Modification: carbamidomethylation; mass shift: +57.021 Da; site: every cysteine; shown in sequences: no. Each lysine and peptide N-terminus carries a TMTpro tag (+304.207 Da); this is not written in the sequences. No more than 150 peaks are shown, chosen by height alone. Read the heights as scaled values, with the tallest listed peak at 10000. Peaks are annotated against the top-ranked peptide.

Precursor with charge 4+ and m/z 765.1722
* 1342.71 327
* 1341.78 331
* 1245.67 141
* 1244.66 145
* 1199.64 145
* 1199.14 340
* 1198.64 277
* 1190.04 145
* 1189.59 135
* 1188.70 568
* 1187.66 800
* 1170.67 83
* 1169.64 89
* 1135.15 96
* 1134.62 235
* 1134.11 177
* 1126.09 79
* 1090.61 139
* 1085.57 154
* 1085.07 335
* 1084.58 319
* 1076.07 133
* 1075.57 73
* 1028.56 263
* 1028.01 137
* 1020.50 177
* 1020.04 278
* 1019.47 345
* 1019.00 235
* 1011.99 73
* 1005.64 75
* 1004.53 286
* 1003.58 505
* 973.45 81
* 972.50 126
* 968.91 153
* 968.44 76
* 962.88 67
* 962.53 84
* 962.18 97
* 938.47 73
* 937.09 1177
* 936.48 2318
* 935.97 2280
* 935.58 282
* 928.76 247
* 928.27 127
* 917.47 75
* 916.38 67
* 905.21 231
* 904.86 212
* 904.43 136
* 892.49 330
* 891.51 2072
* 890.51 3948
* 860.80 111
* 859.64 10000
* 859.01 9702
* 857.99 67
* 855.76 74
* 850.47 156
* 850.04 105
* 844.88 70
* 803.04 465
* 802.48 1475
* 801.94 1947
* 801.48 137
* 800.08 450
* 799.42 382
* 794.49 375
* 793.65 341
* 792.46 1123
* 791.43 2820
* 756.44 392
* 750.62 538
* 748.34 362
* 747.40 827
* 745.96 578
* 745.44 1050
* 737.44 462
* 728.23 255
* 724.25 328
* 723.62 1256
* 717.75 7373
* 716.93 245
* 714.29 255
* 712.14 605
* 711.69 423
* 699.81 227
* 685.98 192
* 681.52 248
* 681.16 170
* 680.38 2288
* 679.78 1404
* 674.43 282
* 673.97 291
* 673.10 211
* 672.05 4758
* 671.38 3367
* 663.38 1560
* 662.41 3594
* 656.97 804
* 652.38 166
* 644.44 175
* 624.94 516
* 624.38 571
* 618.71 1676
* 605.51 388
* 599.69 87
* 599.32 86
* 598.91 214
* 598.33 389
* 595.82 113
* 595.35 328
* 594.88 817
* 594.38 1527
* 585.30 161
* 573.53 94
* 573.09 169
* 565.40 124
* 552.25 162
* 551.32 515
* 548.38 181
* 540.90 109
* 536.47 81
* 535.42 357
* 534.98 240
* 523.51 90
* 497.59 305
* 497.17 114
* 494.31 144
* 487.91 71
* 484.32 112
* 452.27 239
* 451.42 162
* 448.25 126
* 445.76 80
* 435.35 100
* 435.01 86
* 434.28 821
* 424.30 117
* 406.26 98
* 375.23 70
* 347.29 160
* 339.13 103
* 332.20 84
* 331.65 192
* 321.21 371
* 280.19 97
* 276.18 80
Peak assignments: 662.41 y6, 791.43 y7 +E, 890.51 y8 +V, 1003.58 y9 +L, 1187.66 y11 +PS, 594.38 y11++, 1341.78 y13 +PG, 671.38 y13++, 535.42 b2 +DD, 745.44 b7++, 801.94 b8++ +L, 936.48 b11++ +NPG, 1084.58 b14++ +PSL, 1198.64 b16++ +VE, 536.47 b2 13C, 663.38 y6 13C, 792.46 y7 13C, 891.51 y8 13C, 1004.53 y9 13C, 1188.70 y11 13C
Peptide call: DDKLDFFLNPGPSLVEPAFATR [very strong, 99%]
Calculated mass: 3056.6468 Da
Matched intensity: 29%
Backbone bonds with an ion: 9 of 21
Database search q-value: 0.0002
Source protein: GH64 domain-containing protein (KY5_7068c, A0A291QKP8)
Location: 124-145
Taxon: Streptomyces formicae
Neutral mass: 3056.660 Da
Residues the ladder does not order: D1-D2, K3-F7, P10-G11, P12-S13, P17-R22

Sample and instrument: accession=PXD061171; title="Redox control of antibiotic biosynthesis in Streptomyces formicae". The sample originates from Streptomyces formicae. Proteolysis: trypsin. The measurements used Orbitrap Eclipse as the mass spectrometer and CID for fragmentation. Fragment m/z values are accurate only to about 0.5.